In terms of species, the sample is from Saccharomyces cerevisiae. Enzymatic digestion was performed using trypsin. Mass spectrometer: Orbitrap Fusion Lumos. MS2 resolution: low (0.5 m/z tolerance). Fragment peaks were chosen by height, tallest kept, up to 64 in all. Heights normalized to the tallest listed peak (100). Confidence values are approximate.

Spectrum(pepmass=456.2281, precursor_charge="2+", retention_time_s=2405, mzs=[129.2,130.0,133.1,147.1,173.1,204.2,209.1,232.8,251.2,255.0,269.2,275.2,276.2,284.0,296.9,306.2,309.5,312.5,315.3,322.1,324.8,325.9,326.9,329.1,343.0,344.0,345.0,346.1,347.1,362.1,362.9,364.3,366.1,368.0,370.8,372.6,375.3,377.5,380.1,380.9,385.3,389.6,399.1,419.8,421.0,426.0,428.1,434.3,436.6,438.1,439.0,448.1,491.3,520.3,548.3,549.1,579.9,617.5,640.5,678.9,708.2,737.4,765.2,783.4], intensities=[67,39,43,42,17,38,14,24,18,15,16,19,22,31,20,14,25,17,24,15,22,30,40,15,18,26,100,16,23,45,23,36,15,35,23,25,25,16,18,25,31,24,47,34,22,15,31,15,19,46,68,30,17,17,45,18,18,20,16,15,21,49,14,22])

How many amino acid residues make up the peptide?
It contains 7 residues.

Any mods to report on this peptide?
Yes, as follows: carbamidomethylation on C5.

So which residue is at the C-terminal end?
K, lysine.

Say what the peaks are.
[(147.1, "y1"), (204.2, "y2"), (364.3, "y3"), (640.5, "y5"), (399.1, "y6²⁺"), (385.3, "b3"), (548.3, "b4"), (708.2, "b5"), (129.2, "y1-H2O"), (255.0, "b2-NH3"), (549.1, "b4 13C")]

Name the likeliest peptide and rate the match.
DRLYC[+57.0215]GK
Probability: 0.99
Next best: none in contention